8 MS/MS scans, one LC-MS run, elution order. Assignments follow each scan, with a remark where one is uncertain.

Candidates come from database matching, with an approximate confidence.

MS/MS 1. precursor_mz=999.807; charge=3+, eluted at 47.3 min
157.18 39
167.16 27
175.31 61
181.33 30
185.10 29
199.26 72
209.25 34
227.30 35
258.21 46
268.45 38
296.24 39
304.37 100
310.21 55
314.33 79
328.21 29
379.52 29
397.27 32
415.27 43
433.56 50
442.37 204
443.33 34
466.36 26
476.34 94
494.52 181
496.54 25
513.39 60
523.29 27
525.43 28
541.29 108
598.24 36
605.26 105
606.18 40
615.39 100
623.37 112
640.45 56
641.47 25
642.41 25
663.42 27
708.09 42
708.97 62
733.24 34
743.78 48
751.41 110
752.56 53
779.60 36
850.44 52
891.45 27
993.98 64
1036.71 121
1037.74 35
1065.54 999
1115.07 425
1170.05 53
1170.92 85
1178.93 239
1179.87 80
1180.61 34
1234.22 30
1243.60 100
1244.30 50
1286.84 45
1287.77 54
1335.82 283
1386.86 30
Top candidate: no reliable match

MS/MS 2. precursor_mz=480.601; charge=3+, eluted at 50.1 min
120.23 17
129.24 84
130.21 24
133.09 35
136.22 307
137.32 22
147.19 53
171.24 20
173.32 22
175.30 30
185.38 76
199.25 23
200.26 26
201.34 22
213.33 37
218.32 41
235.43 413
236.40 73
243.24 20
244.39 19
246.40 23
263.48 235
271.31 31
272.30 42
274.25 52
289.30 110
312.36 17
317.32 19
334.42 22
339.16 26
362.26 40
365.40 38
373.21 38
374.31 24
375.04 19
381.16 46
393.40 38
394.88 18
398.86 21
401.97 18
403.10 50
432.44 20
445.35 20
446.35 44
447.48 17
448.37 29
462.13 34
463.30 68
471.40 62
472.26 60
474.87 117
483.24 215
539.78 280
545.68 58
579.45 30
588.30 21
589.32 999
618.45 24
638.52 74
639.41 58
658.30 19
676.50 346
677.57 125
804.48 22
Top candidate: YVVIC[+57.0215]KPFGSIR picked at isotope +1
Match confidence: near certain
Mods: carbamidomethylation on C5 | Molecular formula: C67H107N17O16S | Source protein: Short-wave-sensitive opsin 1 (Opn1sw, P51491) | Protein positions: 131-142 | Species: Mus musculus
Fragment assignments:
* 175.30 = y1
* 432.44 = y4
* 579.45 = y5
* 676.50 = y6
* 804.48 = y7
* 483.24 = y8(2+)
* 539.78 = y9(2+)
* 589.32 = y10(2+)
* 638.52 = y11(2+)
* 362.26 = b3
* 235.43 = a2
* 263.48 = b2 or y7-NH3(3+)
* 136.22 = imm(Y)
* 677.57 = y6+i

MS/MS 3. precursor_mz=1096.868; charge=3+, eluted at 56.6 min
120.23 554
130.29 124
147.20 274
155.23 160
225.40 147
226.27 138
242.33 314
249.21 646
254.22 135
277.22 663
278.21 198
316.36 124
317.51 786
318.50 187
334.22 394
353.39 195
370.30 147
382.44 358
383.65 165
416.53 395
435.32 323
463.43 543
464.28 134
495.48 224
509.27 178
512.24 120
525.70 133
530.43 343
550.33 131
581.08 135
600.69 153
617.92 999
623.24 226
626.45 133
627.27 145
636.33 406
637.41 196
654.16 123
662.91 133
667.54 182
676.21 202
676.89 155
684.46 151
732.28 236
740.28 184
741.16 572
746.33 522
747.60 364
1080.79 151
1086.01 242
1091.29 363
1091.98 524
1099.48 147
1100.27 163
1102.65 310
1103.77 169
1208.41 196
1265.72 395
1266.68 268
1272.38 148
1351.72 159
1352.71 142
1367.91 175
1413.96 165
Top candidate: FEGEPATHTQPGVQLQSNTYDLQESNVGLK picked at isotope +1
Match confidence: likely
Could also be: FEGEPATHTQ[+0.9840]PGVQLQSNTYDLQESNVGLK, long shot
Either deamidation, or the instrument picked a heavier isotope.
Fragment assignments, assuming the first:
* 147.20 = y1
* 416.53 = y4
* 530.43 = y5
* 746.33 = y7
* 1102.65 = y10
* 1265.72 = y11
* 741.16 = y13(2+)
* 277.22 = b2
* 334.22 = b3
* 435.32 = b8(2+)
* 1351.72 = b13
* 242.33 = y2-H2O
* 249.21 = a2
* 120.23 = imm(F)
* 1103.77 = y10+i
* 1266.68 = y11+i
* 1352.71 = b13+i

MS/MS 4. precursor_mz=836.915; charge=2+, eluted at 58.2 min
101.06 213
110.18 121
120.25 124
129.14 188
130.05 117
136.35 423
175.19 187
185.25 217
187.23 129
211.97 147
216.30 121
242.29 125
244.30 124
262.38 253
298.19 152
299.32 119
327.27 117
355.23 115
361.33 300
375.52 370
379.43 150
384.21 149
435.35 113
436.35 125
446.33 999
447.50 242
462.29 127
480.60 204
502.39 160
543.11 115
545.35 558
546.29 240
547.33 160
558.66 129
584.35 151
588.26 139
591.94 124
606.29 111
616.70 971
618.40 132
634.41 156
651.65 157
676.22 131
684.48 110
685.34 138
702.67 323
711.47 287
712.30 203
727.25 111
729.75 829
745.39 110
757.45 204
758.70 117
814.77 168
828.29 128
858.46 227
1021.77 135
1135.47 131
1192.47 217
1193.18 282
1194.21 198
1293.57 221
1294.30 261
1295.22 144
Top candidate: YSQTGNYELAVALSR picked at isotope +1
Match confidence: likely
Could also be: YSQTGN[+0.9840]YELAVALSR, long shot
Either deamidation, or the instrument picked a heavier isotope.
Fragment assignments, assuming the first:
* 175.19 = y1
* 262.38 = y2
* 375.52 = y3
* 446.33 = y4
* 545.35 = y5
* 616.70 = y6
* 729.75 = y7
* 858.46 = y8
* 1021.77 = y9
* 1135.47 = y10
* 1192.47 = y11
* 1293.57 = y12
* 379.43 = b3
* 244.30 = y2-H2O
* 702.67 = y13-H2O(2+)
* 361.33 = b3-H2O
* 462.29 = b4-H2O
* 634.41 = b6-NH3
* 711.47 = y13(2+) or y7-H2O
* 447.50 = y4+i
* 546.29 = y5+i

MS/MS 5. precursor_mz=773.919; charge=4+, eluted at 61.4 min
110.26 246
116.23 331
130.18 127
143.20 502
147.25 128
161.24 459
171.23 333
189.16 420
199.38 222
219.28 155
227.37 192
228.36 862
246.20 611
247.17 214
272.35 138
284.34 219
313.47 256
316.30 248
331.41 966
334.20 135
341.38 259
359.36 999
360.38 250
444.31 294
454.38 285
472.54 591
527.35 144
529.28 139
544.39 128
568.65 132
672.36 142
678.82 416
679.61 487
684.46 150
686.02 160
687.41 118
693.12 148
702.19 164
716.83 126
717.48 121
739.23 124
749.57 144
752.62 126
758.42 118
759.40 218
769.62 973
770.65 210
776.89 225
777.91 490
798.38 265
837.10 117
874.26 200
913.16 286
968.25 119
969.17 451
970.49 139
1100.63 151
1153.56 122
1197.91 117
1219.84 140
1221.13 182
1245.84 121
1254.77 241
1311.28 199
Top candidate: STGLILDSGATHTTAIPVHDGYVLQQGIVK picked at isotope +1
Match confidence: very likely
Mods: none | Molecular formula: C137H223N37O44
Fragment assignments:
* 147.25 = y1
* 359.36 = y3
* 544.39 = y5
* 672.36 = y6
* 1219.84 = y11
* 970.49 = y18(2+)
* 693.12 = y19(3+)
* 798.38 = y23(3+)
* 874.26 = y25(3+)
* 189.16 = b2
* 472.54 = b5
* 1254.77 = b13
* 130.18 = y1-NH3
* 341.38 = y3-H2O
* 454.38 = b5-H2O
* 161.24 = a2
* 246.20 = b3 or y2
* 678.82 = b14(2+) or y12(2+)
* 1153.56 = b12 or y22(2+)
* 110.26 = imm(H)
* 360.38 = y3+i

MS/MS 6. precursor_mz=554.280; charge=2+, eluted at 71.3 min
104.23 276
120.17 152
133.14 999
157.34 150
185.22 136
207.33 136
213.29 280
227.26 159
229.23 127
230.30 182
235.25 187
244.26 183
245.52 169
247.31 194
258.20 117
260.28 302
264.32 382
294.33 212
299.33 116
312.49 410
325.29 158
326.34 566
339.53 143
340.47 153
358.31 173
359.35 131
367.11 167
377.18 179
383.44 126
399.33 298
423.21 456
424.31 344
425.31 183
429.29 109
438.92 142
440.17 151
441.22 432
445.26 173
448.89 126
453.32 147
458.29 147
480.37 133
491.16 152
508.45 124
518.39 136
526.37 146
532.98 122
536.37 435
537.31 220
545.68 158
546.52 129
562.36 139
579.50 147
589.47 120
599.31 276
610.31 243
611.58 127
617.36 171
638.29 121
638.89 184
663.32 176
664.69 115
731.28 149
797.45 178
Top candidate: FSPLTANLMN
Match confidence: near certain
Mods: none | Molecular formula: C49H78N12O15S | Source protein: ATP synthase peripheral stalk subunit OSCP, mitochondrial (Atp5po, Q9DB20) | Protein positions: 101-110 | Species: Mus musculus
Fragment assignments:
* 133.14 = y1
* 264.32 = y2
* 377.18 = y3
* 491.16 = y4
* 562.36 = y5
* 663.32 = y6
* 235.25 = b2
* 445.26 = b4
* 617.36 = b6
* 599.31 = b6-H2O
* 104.23 = imm(M)

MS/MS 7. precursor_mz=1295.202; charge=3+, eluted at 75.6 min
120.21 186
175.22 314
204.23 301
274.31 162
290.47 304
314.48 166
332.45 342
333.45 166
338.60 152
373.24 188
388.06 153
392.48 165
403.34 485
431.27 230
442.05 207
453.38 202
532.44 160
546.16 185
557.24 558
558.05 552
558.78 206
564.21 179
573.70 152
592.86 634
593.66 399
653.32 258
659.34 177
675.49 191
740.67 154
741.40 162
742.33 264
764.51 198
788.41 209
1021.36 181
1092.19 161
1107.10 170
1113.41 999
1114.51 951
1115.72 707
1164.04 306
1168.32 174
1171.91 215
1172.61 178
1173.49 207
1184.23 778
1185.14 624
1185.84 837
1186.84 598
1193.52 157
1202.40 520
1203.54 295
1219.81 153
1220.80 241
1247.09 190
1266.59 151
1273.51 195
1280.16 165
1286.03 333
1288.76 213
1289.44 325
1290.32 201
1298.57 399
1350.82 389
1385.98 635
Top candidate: TSDSFDKFDFC[+57.0215]EPSFVTGN[+0.9840]C[+57.0215]LEIAPDC[+57.0215]C[+57.0215]QYDR picked at isotope +2
Match confidence: toss-up
Could also be: TSDSFDKFDFC[+57.0215]EPSFVTGNC[+57.0215]LEIAPDC[+57.0215]C[+57.0215]Q[+0.9840]YDR picked at isotope +2, long shot; TSDSFDKFDFC[+57.0215]EPSFVTGNC[+57.0215]LEIAPDC[+57.0215]C[+57.0215]QYDR picked at isotope +3, long shot
Either deamidation, or the instrument picked a heavier isotope.
Source protein: Protein-L-isoaspartate O-methyltransferase domain-containing protein 2 (Pcmtd2, Q8BHD8) | Protein positions: 131-162 | Species: Mus musculus
Fragment assignments, assuming the first:
* 175.22 = y1
* 290.47 = y2
* 453.38 = y3
* 741.40 = y5
* 1113.41 = y8
* 557.24 = y8(2+)
* 592.86 = y9(2+)
* 1202.40 = y20(2+)
* 1266.59 = y21(2+)
* 653.32 = b6
* 1350.82 = b11
* 740.67 = b12(2+)
* 1092.19 = b19(2+)
* 1171.91 = b20(2+)
* 373.24 = b4-H2O
* 764.51 = b7-NH3
* 1173.49 = b10-NH3
* 1219.81 = b21-H2O(2+)
* 1288.76 = precursor-H2O(3+)
* 120.21 = imm(F)

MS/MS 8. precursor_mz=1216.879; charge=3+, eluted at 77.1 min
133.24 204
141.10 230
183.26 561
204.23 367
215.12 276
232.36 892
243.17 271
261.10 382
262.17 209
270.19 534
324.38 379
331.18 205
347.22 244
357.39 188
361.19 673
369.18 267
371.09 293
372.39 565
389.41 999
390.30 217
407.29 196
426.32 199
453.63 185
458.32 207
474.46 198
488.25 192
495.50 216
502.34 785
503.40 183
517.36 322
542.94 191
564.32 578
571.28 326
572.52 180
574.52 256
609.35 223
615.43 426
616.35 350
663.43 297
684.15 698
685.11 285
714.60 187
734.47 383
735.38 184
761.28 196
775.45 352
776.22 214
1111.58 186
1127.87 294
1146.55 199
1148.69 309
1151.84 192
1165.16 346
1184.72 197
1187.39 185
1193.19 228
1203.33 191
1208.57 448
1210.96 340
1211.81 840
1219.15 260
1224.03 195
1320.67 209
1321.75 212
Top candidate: AC[+57.0215]EPIIQNFC[+57.0215]HDVADN[+0.9840]QIDSGDLMEC[+57.0215]LIQNK
Match confidence: long shot
Could also be: AC[+57.0215]EPIIQNFC[+57.0215]HDVADNQ[+0.9840]IDSGDLMEC[+57.0215]LIQNK, long shot; AC[+57.0215]EPIIQNFC[+57.0215]HDVADNQIDSGDLMEC[+57.0215]LIQNK picked at isotope +1, long shot; AC[+57.0215]EPIIQ[+0.9840]NFC[+57.0215]HDVADNQIDSGDLMEC[+57.0215]LIQNK, long shot
Fragment assignments, assuming the first:
* 261.10 = y2
* 389.41 = y3
* 502.34 = y4
* 615.43 = y5
* 775.45 = y6
* 1148.69 = y9
* 1320.67 = y11
* 1208.57 = y21(2+)
* 361.19 = b3
* 458.32 = b4
* 571.28 = b5
* 1165.16 = b20(2+)
* 243.17 = y2-H2O
* 1184.72 = b21-H2O(2+)
* 204.23 = a2
* 1210.96 = precursor-H2O(3+)
* 390.30 = y3+i
* 503.40 = y4+i
* 1321.75 = y11+i

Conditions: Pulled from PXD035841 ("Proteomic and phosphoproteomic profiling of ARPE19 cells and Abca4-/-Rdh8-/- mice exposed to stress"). Species in the dataset: Homo sapiens and Mus musculus. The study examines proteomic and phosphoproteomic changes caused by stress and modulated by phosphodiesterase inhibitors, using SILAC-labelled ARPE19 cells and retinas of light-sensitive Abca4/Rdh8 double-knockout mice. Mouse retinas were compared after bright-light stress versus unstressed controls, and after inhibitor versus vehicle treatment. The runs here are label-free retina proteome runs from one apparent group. Experimental condition: genotype: Abca4-/-Rdh8-/- double knockout; material: retina. Proteolysis: trypsin. Precursors were fragmented using HCD; instrument: Orbitrap Fusion Lumos. Fragment masses are of low resolution, good to about 0.5 m/z.